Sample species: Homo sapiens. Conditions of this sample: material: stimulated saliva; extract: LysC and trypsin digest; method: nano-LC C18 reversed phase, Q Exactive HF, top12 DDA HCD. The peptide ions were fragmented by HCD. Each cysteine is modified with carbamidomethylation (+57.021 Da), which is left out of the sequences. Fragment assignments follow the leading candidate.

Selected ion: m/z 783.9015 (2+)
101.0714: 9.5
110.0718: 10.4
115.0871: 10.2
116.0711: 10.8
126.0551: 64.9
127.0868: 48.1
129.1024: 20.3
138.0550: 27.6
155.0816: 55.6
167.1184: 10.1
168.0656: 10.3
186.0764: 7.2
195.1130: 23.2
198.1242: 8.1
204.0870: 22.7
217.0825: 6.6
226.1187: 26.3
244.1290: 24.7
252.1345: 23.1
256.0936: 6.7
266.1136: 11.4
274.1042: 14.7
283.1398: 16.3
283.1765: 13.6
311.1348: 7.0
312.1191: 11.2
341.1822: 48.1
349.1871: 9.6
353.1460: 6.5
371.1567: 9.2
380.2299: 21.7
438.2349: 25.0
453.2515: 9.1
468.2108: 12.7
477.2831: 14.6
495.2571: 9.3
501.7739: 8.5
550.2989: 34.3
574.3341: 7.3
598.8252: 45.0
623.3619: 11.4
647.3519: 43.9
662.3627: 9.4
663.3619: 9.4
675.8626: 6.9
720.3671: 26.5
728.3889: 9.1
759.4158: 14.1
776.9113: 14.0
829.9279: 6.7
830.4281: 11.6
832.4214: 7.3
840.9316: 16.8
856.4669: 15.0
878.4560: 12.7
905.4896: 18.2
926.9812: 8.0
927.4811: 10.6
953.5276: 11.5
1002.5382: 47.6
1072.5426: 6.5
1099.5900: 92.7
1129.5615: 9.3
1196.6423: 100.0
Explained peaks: y2 +PQ at 244.1290; y3 +P at 341.1822; y4 +P at 438.2349; y5 +G at 495.2571; y7 +PQ at 720.3671; y9 +GK at 905.4896; y10 +P at 1002.5382; y10²⁺ at 501.7739; y11 +P at 1099.5900; y11²⁺ at 550.2989; y12 +P at 1196.6423; y12²⁺ at 598.8252; y13²⁺ +P at 647.3519; y14²⁺ +G at 675.8626; b2 +SQ[Deamidated] at 217.0825; b3 +G at 274.1042; b4 +P at 371.1567; b5 +P at 468.2108; b11 at 1072.5426; b12 +G at 1129.5615; y2-H2O at 226.1187; b3-H2O at 256.0936; b4-H2O at 353.1460; internal GP-CO at 127.0868; internal GP at 155.0816; internal PP-CO at 167.1184; internal PP at 195.1130; internal GPP at 252.1345; internal PQG at 283.1398; internal PGK at 283.1765; internal GPPP at 349.1871; internal PPGK at 380.2299; internal PPPGK at 477.2831; internal PPPPGK at 574.3341; immonium Q at 101.0714
Top hit: SQ[Deamidated]GPPPPGKPQGPPPQ [99%]
Modifications: deamidation on Q2
Observed mass: 1565.788 Da
Stretches of unproven order: S1-Q2, G8-K9, P10-Q11, P15-Q16